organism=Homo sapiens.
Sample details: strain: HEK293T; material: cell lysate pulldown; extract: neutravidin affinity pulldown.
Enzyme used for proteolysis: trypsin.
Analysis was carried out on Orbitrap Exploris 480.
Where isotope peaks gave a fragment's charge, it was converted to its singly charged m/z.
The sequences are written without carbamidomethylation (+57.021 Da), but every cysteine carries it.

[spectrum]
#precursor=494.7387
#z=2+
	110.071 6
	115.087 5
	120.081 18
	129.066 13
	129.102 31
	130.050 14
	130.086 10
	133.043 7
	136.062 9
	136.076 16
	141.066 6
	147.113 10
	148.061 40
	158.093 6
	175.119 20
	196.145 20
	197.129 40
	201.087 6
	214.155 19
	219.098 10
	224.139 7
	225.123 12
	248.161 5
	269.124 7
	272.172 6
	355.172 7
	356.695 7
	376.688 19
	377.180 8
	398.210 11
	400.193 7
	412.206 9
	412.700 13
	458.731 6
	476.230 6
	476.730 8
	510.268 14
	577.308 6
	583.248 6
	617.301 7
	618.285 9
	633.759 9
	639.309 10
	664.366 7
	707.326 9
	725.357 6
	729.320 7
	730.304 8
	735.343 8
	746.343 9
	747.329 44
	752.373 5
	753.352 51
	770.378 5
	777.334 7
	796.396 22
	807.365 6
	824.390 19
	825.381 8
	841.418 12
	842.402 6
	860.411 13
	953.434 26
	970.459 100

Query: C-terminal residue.
Glutamate, i.e. E.

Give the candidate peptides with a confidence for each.
QLERENAE
Assignment confidence: 99%

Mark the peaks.
b6-17 = 753.352, y6 = 747.329, y1 = 148.061, a2 = 214.155, b6-18^2 = 376.688, b7-17 = 824.390, b4-17 = 510.268, y1-18 = 130.050, y7 = 860.411, b7-17^2 = 412.700, b2-17 = 225.123, b7 = 841.418, b5-17 = 639.309, y2 = 219.098, y5 = 618.285, b7-18^2 = 412.206, y6-17 = 730.304, b6-17^2 = 377.180, b7-17+i = 825.381, y6-18 = 729.320, b2-18 = 224.139, internal REN = 400.193, y7-18 = 842.402, y2-18 = 201.087, b6-18 = 752.373, b6 = 770.378

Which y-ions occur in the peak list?
y1, y2, y5, y6 and y7.